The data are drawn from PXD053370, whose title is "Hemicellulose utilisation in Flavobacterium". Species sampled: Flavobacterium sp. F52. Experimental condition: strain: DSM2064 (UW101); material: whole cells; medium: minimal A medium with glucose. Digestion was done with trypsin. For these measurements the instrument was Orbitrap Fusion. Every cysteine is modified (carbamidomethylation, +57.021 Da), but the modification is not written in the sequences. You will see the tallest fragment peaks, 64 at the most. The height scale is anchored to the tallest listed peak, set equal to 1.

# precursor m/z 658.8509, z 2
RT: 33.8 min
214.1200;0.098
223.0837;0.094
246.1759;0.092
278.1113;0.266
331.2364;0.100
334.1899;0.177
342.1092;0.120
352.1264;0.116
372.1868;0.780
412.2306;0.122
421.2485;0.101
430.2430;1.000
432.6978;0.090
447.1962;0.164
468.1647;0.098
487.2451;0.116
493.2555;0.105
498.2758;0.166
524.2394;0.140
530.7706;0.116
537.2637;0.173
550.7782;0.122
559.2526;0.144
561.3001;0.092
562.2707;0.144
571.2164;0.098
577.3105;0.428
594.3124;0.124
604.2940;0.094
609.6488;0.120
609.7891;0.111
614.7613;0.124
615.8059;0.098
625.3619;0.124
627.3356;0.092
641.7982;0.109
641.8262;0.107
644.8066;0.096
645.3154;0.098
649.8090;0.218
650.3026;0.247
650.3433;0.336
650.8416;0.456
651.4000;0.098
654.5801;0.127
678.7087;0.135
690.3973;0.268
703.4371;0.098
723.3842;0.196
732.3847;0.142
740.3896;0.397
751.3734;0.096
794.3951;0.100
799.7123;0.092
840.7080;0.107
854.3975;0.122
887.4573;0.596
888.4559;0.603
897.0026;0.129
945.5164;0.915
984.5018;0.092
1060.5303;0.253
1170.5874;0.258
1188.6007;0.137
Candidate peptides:
  KQDPSALFPWK: 0.99
Molecular formula: C63H93N15O16; Theoretical neutral mass: 1315.6925 Da; Precursor error: -4.0 ppm; Observed mass: 1315.687 Da
Fragment assignments:
430.24: y3
577.31: y4
690.40: y5
945.52: y8
1060.53: y9
530.77: y9(2+)
1188.60: y10
372.19: b3
740.39: b7
887.46: b8
984.50: b9
1170.59: b10
412.23: y3-18
650.34: precursor-17(2+)
650.84: precursor-17(2+) iso1
888.46: b8 iso1